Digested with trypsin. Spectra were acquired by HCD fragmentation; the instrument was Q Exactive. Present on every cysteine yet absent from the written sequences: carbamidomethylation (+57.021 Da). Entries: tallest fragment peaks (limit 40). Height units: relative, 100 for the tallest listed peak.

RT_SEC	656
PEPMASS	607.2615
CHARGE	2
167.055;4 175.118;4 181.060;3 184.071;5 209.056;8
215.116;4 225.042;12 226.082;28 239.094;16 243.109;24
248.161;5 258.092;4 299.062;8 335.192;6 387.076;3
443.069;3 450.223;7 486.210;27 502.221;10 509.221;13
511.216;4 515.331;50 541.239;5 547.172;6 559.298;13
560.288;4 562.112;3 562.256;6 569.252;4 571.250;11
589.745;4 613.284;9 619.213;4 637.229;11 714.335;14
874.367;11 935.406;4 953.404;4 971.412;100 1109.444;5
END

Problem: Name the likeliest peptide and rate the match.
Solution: NQPCTYDSTK
Probability: 99%
Runners-up: none

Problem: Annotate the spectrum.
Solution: 215.116 is a(2), 226.082 is b(2)-NH3, 243.109 is b(2), 248.161 is y(2), 258.092 is int. PC, 335.192 is y(3), 450.223 is y(4), 486.210 is y(8)++, 541.239 is y(9)-H2O++, 613.284 is y(5), 637.229 is int. PCTYD, 714.335 is y(6), 874.367 is y(7), 953.404 is y(8)-H2O, 971.412 is y(8)